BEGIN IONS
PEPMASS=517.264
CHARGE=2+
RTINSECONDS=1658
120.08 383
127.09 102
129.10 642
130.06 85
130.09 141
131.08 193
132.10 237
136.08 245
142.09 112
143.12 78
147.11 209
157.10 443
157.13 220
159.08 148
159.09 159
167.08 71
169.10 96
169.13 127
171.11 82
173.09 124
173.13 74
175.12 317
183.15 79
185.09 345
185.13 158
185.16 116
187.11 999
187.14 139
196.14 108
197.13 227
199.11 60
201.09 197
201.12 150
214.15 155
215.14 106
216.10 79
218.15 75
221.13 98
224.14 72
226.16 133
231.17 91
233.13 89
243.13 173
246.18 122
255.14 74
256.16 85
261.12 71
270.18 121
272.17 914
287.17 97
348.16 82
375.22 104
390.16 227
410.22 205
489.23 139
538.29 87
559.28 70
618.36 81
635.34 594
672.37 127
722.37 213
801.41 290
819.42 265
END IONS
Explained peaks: y1 at 147.11; y2 at 246.18; y3 at 375.22; y4 at 538.29; y5 at 635.34; y6 at 722.37; y7 at 819.42; y7++ at 410.22; y1-H2O at 129.10; y1-NH3 at 130.09; y7-H2O at 801.41; a2 at 187.11; SPY internal at 348.16; PYE internal at 390.16; PYEV internal at 489.23; immonium Y at 136.08
Candidate: DVPSPYEVK
Estimated confidence: high
Elemental formula: C47H72N10O16; Matched intensity: 38%; Cleavages seen: 7 of 8; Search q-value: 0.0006; Protein match: Protein disulfide-isomerase A3 (Pdia3, P27773); Neutral mass: 1032.513 Da

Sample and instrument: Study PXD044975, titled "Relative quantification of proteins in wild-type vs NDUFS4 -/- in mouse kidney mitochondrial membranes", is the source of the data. This one is from Mus musculus. Recorded for this sample: material: kidney mitochondrial membranes; genotype: Ndufs4 knockout (-/-); health: Leigh syndrome model; time: age 4-5 weeks. Protease: trypsin. The peptide ions were fragmented by HCD; the mass spectrometer was Q Exactive HF.